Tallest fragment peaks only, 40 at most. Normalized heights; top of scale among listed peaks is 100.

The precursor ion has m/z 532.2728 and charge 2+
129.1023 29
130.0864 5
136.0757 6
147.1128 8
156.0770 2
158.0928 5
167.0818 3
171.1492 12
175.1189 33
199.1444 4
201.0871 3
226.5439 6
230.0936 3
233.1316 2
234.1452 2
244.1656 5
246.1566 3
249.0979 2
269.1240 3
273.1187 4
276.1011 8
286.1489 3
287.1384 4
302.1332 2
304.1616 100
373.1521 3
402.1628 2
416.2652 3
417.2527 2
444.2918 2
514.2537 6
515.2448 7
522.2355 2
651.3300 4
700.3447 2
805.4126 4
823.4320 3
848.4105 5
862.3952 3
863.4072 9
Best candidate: SKNELSTER
Probability: 60%
Next best: KSEGSNLGGSK (20%)
Another sequence also explains some of the peaks.
Measured neutral mass: 1062.531 Da
Ion assignments (top candidate):
175.1189,y(1)+
304.1616,y(2)+
848.4105,y(7)+
158.0928,y(1)-NH3+
286.1489,y(2)-H2O+
287.1384,y(2)-NH3+

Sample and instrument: The material is from Fervidobacterium pennivorans DSM 9078. Sample details: strain: DSM 9078; genome: CP003260. The digestion used trypsin. The experiment used Orbitrap Exploris 480 as its mass spectrometer.